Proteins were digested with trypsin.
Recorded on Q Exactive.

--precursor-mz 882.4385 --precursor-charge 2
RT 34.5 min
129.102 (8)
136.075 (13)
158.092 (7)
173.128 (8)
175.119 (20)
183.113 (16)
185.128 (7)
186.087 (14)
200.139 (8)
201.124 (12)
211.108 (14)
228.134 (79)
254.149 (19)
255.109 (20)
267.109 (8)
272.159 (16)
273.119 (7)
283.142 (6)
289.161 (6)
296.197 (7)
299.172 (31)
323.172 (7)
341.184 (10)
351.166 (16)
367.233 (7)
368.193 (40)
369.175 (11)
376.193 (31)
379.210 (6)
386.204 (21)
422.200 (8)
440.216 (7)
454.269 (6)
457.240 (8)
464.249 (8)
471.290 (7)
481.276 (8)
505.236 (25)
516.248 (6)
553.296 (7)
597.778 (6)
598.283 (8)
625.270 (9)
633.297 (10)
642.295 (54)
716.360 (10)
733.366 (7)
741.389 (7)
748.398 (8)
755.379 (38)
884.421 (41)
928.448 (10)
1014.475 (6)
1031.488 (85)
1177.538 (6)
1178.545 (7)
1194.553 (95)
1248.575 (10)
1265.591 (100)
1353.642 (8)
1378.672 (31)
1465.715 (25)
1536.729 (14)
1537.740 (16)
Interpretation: LNASLAYFEVHETNR
How sure: 0.99
Formula: C78H118N22O25 | Calculated mass: 1762.8638 Da | Mass error: -0.8 ppm | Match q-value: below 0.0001 | Measured neutral mass: 1762.862 Da | Order taken from the database: L1-N2, V10-T13
Annotated peaks: 1265.591 y10, 1194.553 y9, 1031.488 y8, 228.134 b2, 884.421 y7, 368.193 b4-18, 755.379 y6, 299.172 b3, 1378.672 y11, 1465.715 y12, 386.204 b4, 255.109 NAS-18 internal, 175.119 y1, 254.149 ASL-18 internal, 183.113 SL-18 internal, 1537.740 y13 iso1, 272.159 ASL internal, 186.087 NA internal, 1536.729 y13, 211.108 b2-17, 136.075 immonium Y, 201.124 SL internal, 369.175 b4-17, 633.297 y10^2+, 1248.575 y10-17, 716.360 b7-17, 200.139 a2, 481.276 b5-18, 267.109 HE internal, 173.128 SL-28 internal, 598.283 y9^2+ iso1, 158.092 y1-17, 273.119 NAS internal, 553.296 b6-17, 185.128 LA internal, 597.778 y9^2+, 516.248 y8^2+, 289.161 y2